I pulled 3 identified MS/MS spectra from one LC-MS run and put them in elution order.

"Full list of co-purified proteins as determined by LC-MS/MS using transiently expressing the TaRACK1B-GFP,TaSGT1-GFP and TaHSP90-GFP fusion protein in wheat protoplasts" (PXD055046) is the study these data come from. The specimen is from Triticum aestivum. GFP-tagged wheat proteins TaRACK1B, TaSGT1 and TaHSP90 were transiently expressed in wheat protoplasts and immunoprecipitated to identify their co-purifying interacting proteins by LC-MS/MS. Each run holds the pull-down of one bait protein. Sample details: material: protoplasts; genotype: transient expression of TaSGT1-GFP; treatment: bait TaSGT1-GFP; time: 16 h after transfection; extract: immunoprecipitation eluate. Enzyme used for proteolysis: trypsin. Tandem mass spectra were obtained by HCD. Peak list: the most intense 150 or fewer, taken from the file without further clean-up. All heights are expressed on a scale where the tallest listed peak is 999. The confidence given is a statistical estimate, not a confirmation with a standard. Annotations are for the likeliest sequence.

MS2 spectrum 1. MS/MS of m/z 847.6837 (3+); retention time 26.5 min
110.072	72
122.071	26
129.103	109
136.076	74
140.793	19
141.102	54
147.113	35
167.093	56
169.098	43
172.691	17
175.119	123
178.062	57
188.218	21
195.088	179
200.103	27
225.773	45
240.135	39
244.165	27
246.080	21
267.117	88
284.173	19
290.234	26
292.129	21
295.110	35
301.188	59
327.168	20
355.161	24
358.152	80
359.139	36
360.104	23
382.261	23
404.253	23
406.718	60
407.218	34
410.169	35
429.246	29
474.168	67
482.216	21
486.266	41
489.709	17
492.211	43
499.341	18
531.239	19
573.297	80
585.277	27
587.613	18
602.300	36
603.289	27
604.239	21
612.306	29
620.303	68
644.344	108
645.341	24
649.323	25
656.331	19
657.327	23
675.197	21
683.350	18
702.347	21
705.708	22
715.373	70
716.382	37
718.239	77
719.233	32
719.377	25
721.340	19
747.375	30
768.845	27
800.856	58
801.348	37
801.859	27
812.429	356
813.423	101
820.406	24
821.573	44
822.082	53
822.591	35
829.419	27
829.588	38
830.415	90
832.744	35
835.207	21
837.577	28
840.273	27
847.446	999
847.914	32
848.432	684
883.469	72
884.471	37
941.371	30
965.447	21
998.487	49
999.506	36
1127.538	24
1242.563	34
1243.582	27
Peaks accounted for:
  147.113 y1
  244.165 y2
  301.188 y3
  429.246 y5
  486.266 y6
  573.297 y7
  644.344 y8
  715.373 y9
  812.429 y10
  406.718 y10^2
  883.469 y11
  998.487 y12
  1127.538 y13
  1242.563 y14
  800.856 y18^2
  295.110 b2
  129.103 y1-H2O
  267.117 a2
  200.103 int AGA
  240.135 int APA
  327.168 int PAAS
  355.161 int DAPA
  359.139 int M[Oxidation]PGG
  360.104 int DED
  474.168 int PGGM[Oxidation]D
  136.076 Y immonium
  407.218 y10^2+i
  716.382 y9+i
  884.471 y11+i
Candidate: MYQGAGADM[Oxidation]PGGM[Oxidation]DEDAPAASGGAGPK [0.90] or M[Oxidation]YQGAGADMPGGM[Oxidation]DEDAPAASGGAGPK [0.10]
The fragments leave the site open.

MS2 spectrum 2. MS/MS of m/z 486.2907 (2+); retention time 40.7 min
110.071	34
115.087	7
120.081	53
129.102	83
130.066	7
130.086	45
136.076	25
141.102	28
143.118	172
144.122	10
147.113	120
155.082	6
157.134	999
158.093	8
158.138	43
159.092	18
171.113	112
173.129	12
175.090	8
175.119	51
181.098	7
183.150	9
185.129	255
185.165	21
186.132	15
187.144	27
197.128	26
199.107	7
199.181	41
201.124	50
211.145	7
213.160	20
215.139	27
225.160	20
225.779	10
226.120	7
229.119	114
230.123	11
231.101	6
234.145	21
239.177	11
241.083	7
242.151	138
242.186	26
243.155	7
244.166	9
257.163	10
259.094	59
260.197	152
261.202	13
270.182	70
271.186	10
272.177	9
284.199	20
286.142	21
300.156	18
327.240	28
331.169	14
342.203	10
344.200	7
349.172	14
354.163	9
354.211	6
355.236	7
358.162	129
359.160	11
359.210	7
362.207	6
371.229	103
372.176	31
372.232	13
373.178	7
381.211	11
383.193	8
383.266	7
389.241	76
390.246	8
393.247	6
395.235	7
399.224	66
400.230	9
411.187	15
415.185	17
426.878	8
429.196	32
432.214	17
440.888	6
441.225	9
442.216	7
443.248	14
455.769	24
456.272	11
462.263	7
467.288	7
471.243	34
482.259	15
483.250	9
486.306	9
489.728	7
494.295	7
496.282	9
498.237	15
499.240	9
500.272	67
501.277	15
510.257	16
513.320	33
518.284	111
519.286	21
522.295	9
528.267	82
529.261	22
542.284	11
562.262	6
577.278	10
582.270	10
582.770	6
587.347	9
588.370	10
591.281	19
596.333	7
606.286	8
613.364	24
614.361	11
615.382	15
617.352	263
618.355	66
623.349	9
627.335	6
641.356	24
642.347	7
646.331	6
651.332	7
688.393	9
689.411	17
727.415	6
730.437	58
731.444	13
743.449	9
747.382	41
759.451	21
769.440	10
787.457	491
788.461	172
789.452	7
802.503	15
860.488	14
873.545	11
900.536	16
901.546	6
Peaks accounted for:
  147.113 y1
  260.197 y2
  389.241 y3
  518.284 y4
  617.352 y5
  730.437 y6
  787.457 y7
  900.536 y8
  185.129 b2
  242.151 b3
  355.236 b4
  129.102 y1-H2O
  130.086 y1-NH3
  242.186 y2-H2O
  371.229 y3-H2O
  500.272 y4-H2O
  769.440 y7-H2O
  157.134 a2
  327.240 a4
  143.118 int LG-CO
  171.113 int LG
  185.165 int IV-CO
  201.124 int VE-CO
  213.160 int IV
  229.119 int VE
  241.083 int EE-H2O
  259.094 int EE
  270.182 int GIV
  284.199 int LGI
  342.203 int IVE
  358.162 int VEE
  372.176 int EEL
  383.266 int LGIV
  399.224 int GIVE
  471.243 int IVEE
  144.122 int LG-CO+i
  158.138 a2+i
  186.132 b2+i
  230.123 int VE+i
  243.155 b3+i
  261.202 y2+i
  271.186 int GIV+i
  372.232 y3-H2O+i
  373.178 int EEL+i
  390.246 y3+i
  400.230 int GIVE+i
  501.277 y4-H2O+i
  519.286 y4+i
  618.355 y5+i
  731.444 y6+i
  788.461 y7+i
  901.546 y8+i
Candidate: ALGIVEELK [0.99]

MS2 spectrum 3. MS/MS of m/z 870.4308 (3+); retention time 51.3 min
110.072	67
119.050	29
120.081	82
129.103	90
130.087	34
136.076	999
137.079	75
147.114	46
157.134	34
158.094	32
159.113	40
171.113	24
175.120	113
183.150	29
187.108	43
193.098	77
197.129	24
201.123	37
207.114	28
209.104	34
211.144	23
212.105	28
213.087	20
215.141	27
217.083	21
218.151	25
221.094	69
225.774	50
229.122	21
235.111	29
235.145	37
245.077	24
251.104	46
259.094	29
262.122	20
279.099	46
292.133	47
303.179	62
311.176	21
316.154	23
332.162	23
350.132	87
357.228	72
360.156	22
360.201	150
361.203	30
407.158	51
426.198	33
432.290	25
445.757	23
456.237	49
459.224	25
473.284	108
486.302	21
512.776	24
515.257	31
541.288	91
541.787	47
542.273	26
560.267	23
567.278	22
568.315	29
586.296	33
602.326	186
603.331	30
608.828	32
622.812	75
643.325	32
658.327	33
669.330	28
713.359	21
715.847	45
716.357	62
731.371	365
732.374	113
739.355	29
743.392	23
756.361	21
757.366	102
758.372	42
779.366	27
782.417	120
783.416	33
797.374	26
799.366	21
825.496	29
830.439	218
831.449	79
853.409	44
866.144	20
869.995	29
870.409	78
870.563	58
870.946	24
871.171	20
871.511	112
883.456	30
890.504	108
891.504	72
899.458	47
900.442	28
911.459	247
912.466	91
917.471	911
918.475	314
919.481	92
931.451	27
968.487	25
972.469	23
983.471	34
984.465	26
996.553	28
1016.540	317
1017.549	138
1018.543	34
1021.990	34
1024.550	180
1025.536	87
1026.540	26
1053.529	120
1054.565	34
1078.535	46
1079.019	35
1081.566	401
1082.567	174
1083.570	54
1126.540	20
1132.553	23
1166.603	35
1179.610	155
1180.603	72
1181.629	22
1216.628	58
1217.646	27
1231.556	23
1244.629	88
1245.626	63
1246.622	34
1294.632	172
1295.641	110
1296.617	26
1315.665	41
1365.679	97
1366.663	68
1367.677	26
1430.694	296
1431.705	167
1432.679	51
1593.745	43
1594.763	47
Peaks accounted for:
  175.120 y1
  303.179 y3
  360.201 y4
  473.284 y5
  602.326 y6
  731.371 y7
  830.439 y8
  917.471 y9
  1016.540 y10
  1179.610 y11
  1294.632 y12
  1365.679 y13
  201.123 b2
  357.228 b3
  568.315 b5
  782.417 b7
  911.459 b8
  456.237 b8^2
  1024.550 b9
  512.776 b9^2
  1081.566 b10
  541.288 b10^2
  1244.629 b11
  622.812 b11^2
  1315.665 b12
  1430.694 b13
  715.847 b13^2
  1593.745 b14
  797.374 b14^2
  158.094 y1-NH3
  713.359 y7-H2O
  899.458 y9-H2O
  900.442 y9-NH3
  756.361 y14-NH3^2
  931.451 b17-NH3^2
  996.553 a9
  1216.628 a11
  159.113 int VS-CO
  171.113 int LG
  187.108 int VS
  193.098 int GY-CO
  207.114 int YA-CO
  212.105 int PN
  217.083 int DE-CO
  221.094 int GY
  235.111 int YA
  245.077 int DE
  251.104 int DY-CO
  259.094 int EE
  279.099 int DY
  316.154 int SVE
  407.158 int GYAD
  426.198 int PNVD
  136.076 Y immonium
  137.079 Y immonium+i
  361.203 y4+i
  541.787 b10^2+i
  603.331 y6+i
  732.374 y7+i
  783.416 b7+i
  831.449 y8+i
  912.466 b8+i
  918.475 y9+i
  919.481 y9+2i
  1017.549 y10+i
  1018.543 y10+2i
  1082.567 b10+i
  1083.570 b10+2i
  1180.603 y11+i
  1245.626 b11+i
  1246.622 b11+2i
  1295.641 y12+i
  1431.705 b13+i
Candidate: LSRPNVDELGYADYVSVEEIGGAR [0.99]